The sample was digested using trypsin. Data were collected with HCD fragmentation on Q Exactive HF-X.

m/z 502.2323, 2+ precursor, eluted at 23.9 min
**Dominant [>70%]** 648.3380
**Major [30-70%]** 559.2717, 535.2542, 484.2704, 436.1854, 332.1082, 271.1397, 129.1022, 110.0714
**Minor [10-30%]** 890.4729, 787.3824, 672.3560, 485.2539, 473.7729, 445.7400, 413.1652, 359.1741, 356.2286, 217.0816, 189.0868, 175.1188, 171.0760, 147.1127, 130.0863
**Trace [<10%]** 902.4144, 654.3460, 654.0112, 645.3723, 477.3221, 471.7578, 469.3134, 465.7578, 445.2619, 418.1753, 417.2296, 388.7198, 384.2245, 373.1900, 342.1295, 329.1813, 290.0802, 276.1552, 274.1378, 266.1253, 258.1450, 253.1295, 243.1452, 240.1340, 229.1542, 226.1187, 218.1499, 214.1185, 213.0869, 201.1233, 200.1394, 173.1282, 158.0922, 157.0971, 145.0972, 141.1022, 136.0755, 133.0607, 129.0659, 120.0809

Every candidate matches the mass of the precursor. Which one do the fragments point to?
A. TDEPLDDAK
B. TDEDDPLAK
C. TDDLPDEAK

C
Matched b and y ions: 5 for A, 5 for B and 8 for C.

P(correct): 99%
Annotated peaks: 129.1022 = y1-H2O, 130.0863 = y1-NH3, 147.1127 = y1, 189.0868 = a2, 200.1394 = y2-H2O, 201.1233 = y2-NH3, 217.0816 = b2, 218.1499 = y2, 329.1813 = y3-H2O, 332.1082 = b3, 342.1295 = PDE internal, 413.1652 = PDEA internal, 559.2717 = y5, 654.3460 = y6-H2O, 672.3560 = y6, 787.3824 = y7, 902.4144 = y8